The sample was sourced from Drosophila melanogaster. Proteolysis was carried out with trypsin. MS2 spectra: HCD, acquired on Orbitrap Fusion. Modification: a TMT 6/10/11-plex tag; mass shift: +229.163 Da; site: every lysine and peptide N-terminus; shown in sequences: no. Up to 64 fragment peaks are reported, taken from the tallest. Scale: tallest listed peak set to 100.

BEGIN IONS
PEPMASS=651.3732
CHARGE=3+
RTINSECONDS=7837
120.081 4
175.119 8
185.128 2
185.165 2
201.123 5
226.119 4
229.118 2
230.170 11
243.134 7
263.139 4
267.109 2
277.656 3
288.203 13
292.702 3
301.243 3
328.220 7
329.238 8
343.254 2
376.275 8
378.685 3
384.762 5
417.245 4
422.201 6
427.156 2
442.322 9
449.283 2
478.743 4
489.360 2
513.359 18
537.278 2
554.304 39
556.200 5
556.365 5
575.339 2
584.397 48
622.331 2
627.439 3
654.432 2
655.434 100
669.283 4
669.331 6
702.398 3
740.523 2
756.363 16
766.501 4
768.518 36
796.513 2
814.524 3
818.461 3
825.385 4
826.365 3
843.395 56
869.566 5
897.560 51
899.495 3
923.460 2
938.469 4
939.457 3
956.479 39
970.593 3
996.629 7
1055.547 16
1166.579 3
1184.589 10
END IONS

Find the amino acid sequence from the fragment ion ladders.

Given a precursor m/z of 651.3732 and a charge of 3+, the neutral mass equals 1951.098 Da.

y ions read from the C-terminal end; the starting point is water plus a proton (19.018):
y1 175.119: +156.101 = R
y2 288.203: +113.084 = L/I
y3 417.245: +129.042 = E
y4 554.304: +137.059 = H
y5 669.331: +115.027 = D
y6 756.363: +87.032 = S
y7 843.395: +87.032 = S
y8 956.479: +113.084 = L/I
y9 1055.547: +99.068 = V
y10 1184.589: +129.042 = E
From the last y ion up to MH+: 767.52 = a stretch that the mass alone does not identify

From the N-terminus, the b series, with one proton (1.007) as its origin:
b1 329.238: +328.231 = V with the terminal +229.16
b2 442.322: +113.084 = L/I
b3 513.359: +71.037 = A
b4 584.397: +71.038 = A
b5 655.434: +71.037 = A
b6 768.518: +113.084 = L/I
b7 897.560: +129.042 = E
b8 996.629: +99.069 = V

VIAAALEVLSSDHELR matches; calculated mass 1951.094 Da. Note that the steps do not separate L from I.

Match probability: 0.99
Annotation: 175.119 (y1) | 185.128 (internal IA) | 201.123 (internal LS) | 229.118 (internal EV) | 230.170 (intact tag) | 243.134 (internal LE) | 267.109 (internal HE) | 277.656 (y4++) | 288.203 (y2) | 301.243 (a1) | 329.238 (b1) | 378.685 (y6++) | 417.245 (y3) | 422.201 (y7++) | 427.156 (internal SSDH) | 442.322 (b2) | 478.743 (y8++) | 513.359 (b3) | 537.278 (y4-NH3) | 554.304 (y4) | 584.397 (b4) | 627.439 (a5) | 655.434 (b5) | 669.331 (y5) | 740.523 (a6) | 756.363 (y6) | 768.518 (b6) | 825.385 (y7-H2O) | 826.365 (y7-NH3) | 843.395 (y7) | 869.566 (a7) | 897.560 (b7) | 938.469 (y8-H2O) | 939.457 (y8-NH3) | 956.479 (y8) | 996.629 (b8) | 1055.547 (y9) | 1166.579 (y10-H2O) | 1184.589 (y10)